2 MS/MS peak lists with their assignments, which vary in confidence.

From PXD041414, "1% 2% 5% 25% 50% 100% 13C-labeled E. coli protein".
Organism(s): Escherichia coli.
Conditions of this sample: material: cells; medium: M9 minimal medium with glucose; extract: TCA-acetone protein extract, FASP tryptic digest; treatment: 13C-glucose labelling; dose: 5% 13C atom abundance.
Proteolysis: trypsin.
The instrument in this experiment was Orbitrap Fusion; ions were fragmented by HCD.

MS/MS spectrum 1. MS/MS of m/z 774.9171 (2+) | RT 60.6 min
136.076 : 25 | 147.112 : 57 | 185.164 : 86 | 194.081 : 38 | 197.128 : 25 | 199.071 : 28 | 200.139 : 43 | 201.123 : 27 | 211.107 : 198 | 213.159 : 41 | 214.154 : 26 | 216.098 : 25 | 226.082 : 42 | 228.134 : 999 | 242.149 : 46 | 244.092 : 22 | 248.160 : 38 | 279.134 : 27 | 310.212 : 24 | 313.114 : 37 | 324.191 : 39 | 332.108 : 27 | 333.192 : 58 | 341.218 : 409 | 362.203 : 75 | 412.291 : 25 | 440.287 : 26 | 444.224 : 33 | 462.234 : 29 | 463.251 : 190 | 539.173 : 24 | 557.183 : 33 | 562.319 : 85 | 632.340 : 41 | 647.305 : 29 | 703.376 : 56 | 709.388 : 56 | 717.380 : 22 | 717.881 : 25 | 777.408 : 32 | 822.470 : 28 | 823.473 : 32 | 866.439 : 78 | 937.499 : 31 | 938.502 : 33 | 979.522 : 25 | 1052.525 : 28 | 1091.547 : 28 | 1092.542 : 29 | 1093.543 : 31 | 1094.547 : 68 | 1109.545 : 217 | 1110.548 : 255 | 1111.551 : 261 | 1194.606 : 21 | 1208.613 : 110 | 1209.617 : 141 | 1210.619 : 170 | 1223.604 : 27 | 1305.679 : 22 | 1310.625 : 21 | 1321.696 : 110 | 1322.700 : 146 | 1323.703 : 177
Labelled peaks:
- 147.112: y1 +K
- 248.160: y2 +T
- 362.203: y3 +N
- 463.251: y4 +T
- 562.319: y5 +V
- 709.388: y6 +F
- 822.470: y7 +L
- 937.499: y8 +D
- 1052.525: y9 +D
- 1109.545: y10 +G
- 1208.613: y11 +V
- 242.149: b2 +IQ
- 341.218: b3 +V
- 440.287: b4 +V
- 324.191: b3-NH3
- 214.154: a2
- 412.291: a4
- 462.234: internal FVTN
- 938.502: y8 isotope
- 1110.548: y10 isotope
- 1111.551: y10 2nd isotope
- 1209.617: y11 isotope
- 1210.619: y11 2nd isotope
Match: IQVVGDDLFVTNTK, moderate, 75%
Precursor neutral mass: 1547.820 Da

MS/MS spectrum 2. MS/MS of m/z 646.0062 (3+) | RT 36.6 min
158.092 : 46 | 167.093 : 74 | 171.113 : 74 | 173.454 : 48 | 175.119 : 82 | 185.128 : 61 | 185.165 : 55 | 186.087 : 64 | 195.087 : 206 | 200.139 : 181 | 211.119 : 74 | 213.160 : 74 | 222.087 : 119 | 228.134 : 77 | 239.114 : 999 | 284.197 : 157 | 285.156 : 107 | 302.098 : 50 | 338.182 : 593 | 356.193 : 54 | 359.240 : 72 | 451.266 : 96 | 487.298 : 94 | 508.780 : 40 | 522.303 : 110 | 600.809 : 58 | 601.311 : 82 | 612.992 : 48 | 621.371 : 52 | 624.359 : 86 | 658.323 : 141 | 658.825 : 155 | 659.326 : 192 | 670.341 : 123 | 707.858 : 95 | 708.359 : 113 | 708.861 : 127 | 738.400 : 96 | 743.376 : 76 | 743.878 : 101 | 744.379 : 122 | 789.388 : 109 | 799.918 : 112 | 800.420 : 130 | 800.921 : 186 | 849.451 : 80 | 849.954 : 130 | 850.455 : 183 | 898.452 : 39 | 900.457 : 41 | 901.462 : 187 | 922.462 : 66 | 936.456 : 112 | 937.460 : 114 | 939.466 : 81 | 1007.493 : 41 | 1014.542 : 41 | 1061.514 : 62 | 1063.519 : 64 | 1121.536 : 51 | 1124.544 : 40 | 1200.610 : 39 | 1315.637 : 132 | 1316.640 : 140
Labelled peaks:
- 175.119: y1 +R
- 359.240: y3 +AL
- 487.298: y4 +Q
- 624.359: y5 +H
- 738.400: y6 +N
- 901.462: y7 +Y
- 1014.542: y8 +I
- 1200.610: y10 +GE
- 600.809: y10(2+)
- 1315.637: y11 +N[Deamidated]
- 658.323: y11(2+)
- 707.858: y12(2+) +V
- 743.376: y13(2+) +A
- 799.918: y14(2+) +L
- 849.451: y15(2+) +V
- 239.114: b2 +TH
- 338.182: b3 +V
- 451.266: b4 +L
- 522.303: b5 +A
- 621.371: b6 +V
- 922.462: b9 +N[Deamidated]GE
- 789.388: b14(2+)
- 158.092: y1-NH3
- 211.119: a2
- 171.113: internal AV
- 185.128: internal LA
- 185.165: internal VL-CO
- 213.160: internal VL
- 284.197: internal VLA
- 302.098: internal N[Deamidated]GE
- 601.311: y10(2+) isotope
- 658.825: y11(2+) isotope
- 659.326: y11(2+) 2nd isotope
- 708.359: y12(2+) isotope
- 708.861: y12(2+) 2nd isotope
- 743.878: y13(2+) isotope
- 744.379: y13(2+) 2nd isotope
- 800.420: y14(2+) isotope
- 800.921: y14(2+) 2nd isotope
- 849.954: y15(2+) isotope
- 850.455: y15(2+) 2nd isotope
- 1316.640: y11 isotope
Match: THVLAVN[Deamidated]GEIYNHQALR, very high, 99%
Protein: Asparagine synthetase B [glutamine-hydrolyzing] (asnB, P22106)
Location: 69-85
Protein's organism: Escherichia coli
Precursor neutral mass: 1934.997 Da